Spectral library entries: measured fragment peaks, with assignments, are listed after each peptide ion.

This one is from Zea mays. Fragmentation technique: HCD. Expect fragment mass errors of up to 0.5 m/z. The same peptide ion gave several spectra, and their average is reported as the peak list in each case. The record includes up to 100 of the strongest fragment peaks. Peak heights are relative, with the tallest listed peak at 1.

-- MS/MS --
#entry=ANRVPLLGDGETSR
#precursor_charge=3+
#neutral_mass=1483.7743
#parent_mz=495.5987
130.24=0.023 140.35=0.012 173.09=0.076 255.73=0.276 262.26=0.142 [y2]
312.36=0.353 313.27=0.044 314.32=0.038 326.33=0.105 [b6++] 342.26=0.278 [b3]
441.34=0.283 [b4] 531.35=0.062 [y5-H2O] 532.30=0.038 537.43=0.020 538.43=0.037 [b5]
549.36=0.862 [y5] 550.35=0.177 [y5 iso1] 580.44=0.061 623.51=0.508 [a6] 624.50=0.145
647.39=0.027 651.51=1.000 [b6] 652.50=0.269 [b6 iso1] 664.40=0.330 [y6] 693.51=0.042
703.42=0.144 [y7-H2O] 704.36=0.094 707.59=0.033 [y13++] 708.50=0.067 736.59=0.126 [a7]
834.47=0.333 [y8] 936.63=0.029 [b9] 947.54=0.038 [y9]
ID confidence: almost certain, 99%

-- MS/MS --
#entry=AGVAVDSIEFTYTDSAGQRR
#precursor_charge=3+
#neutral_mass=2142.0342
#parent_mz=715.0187
129.39=0.082 135.98=0.049 143.11=0.068 155.10=0.024 157.10=0.030
159.09=0.056 171.14=0.064 173.11=0.031 175.17=0.089 [y1] 183.17=0.086
185.19=0.033 187.25=0.020 200.15=0.035 [a3] 201.19=0.024 210.20=0.021 [b3-H2O]
215.16=0.022 227.26=0.020 228.15=0.234 [b3] 229.13=0.034 244.24=0.022
249.17=0.021 254.19=0.032 256.23=0.023 271.19=0.078 282.23=0.036
284.28=0.024 286.19=0.027 298.33=0.030 299.23=0.171 [b4] 300.20=0.024
301.27=0.020 303.10=0.029 316.30=0.022 327.21=0.024 337.85=0.083 [y6++]
353.31=0.039 360.26=0.020 369.27=0.024 370.28=0.044 398.30=0.027 [b5]
445.40=0.027 483.24=0.042 484.30=0.021 499.42=0.021 500.35=0.033
518.35=0.026 527.41=0.027 570.45=0.024 578.06=0.043 592.38=0.021
614.45=0.021 615.41=0.025 634.42=0.020 651.57=0.136 [y11++] 654.92=0.023
657.48=0.034 673.41=0.020 674.47=0.201 [y6] 675.47=0.070 [y6 iso1] 693.67=0.027
706.75=0.040 707.68=0.039 709.32=0.033 739.18=0.045 772.64=0.165 [y13++]
773.52=0.031 774.51=0.029 807.25=0.041 816.19=0.645 [y14++] 817.14=0.090
820.49=0.025 831.57=0.023 864.69=0.102 [y15-H2O++] 865.63=0.039 873.66=1.000 [y15++]
874.51=0.227 875.57=0.024 890.58=0.020 [y8] 909.55=0.028 914.19=0.059
923.21=0.653 [y16++] 924.10=0.124 925.53=0.028 949.69=0.057 954.52=0.024
958.70=0.765 [y17++] 959.55=0.150 989.63=0.041 [b10] 990.63=0.029 [b10 iso1] 998.60=0.020
1007.95=0.029 1008.93=0.023 1024.59=0.020 1036.65=0.072 1054.60=0.024
1137.59=0.049 1138.55=0.022 1171.55=0.027 1284.73=0.028 1413.81=0.029
ID confidence: almost certain, 99%

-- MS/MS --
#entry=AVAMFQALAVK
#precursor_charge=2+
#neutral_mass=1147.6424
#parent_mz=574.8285
130.13=0.093 [y1-NH3] 136.07=0.079 171.08=0.811 [b2] 175.11=0.255 203.11=0.112
229.20=0.037 [y2-NH3] 242.17=0.651 [b3] 251.18=0.075 [y5++] 302.21=0.035 313.26=0.056
347.27=0.149 367.21=0.100 373.24=0.050 [b4] 432.33=0.076 460.28=0.075
473.33=0.026 501.41=0.312 [y5] 502.39=0.056 506.39=0.026 517.36=0.040
531.37=0.121 544.40=0.041 549.34=0.121 550.38=0.045 563.45=0.035
569.32=0.052 577.40=0.024 585.47=0.048 603.36=0.044 611.49=0.056 [y6-H2O]
612.46=0.115 [y6-NH3] 617.46=0.043 620.42=0.047 [a6] 629.46=0.323 [y6] 634.47=0.040
662.42=0.149 685.50=0.018 719.44=0.040 [b7] 733.47=0.143 759.50=0.028 [y7-NH3]
761.53=0.047 776.58=0.944 [y7] 777.54=0.259 [y7 iso1] 832.49=0.071 [b8] 907.62=0.459 [y8]
908.64=0.102 [y8 iso1] 978.61=1.000 [y9] 979.64=0.293 [y9 iso1]
ID confidence: almost certain, 99%